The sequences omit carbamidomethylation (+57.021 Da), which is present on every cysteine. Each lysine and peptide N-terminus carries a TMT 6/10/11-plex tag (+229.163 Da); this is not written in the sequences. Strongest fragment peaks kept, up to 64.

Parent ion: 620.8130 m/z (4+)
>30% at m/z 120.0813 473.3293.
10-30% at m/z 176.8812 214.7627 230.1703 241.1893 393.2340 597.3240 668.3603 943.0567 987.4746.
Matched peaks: 473.3293 y(2), 393.2340 b(1), 597.3240 b(3), 668.3603 b(4), 987.4746 b(7), 120.0813 imm(F), 230.1703 tag ion
Peptide call: YFGAFGDLSCASAIM(ox)GNPK (very likely)
Modified residues: oxidation on M15
Elemental formula: C105[13C]8H172N24[15N]2O32S2
Calculated mass: 2479.2281 Da
Precursor error: -2.1 ppm
Cleavages seen: 5 of 18
Protein: Hemoglobin, beta adult 2 (hbba2, Q6ZM12)
Residues: 42-60
Protein's organism: Danio rerio
Neutral mass: 2479.223 Da

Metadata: Derived from Danio rerio. Sample details: material: liver; time: 21 days exposure. Digested with trypsin. Instrument used: Q Exactive.